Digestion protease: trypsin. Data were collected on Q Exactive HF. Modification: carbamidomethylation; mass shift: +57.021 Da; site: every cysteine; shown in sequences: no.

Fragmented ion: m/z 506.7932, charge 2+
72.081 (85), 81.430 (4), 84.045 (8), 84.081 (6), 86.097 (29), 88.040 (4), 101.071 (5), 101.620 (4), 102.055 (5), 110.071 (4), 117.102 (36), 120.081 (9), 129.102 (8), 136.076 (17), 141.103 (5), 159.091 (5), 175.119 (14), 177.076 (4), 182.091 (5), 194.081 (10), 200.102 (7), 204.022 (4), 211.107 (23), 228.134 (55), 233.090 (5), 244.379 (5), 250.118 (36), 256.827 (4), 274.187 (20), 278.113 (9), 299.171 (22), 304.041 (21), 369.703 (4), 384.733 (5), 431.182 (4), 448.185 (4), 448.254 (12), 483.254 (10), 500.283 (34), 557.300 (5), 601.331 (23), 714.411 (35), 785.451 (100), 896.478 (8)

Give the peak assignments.
immonium V at 72.081; immonium E-H2O at 84.045; immonium L/I at 86.097; immonium Q at 101.071; immonium E at 102.055; y(1) at 175.119; internal QA at 200.102; b(2)-NH3 at 211.107; b(2) at 228.134; y(2) at 274.187; b(3) at 299.171; y(8)-H2O²⁺ at 448.254; y(4)-NH3 at 483.254; y(4) at 500.283; y(5) at 601.331; y(6) at 714.411; y(7) at 785.451; y(8)-NH3 at 896.478

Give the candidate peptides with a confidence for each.
VQALTPEVR, probability 99%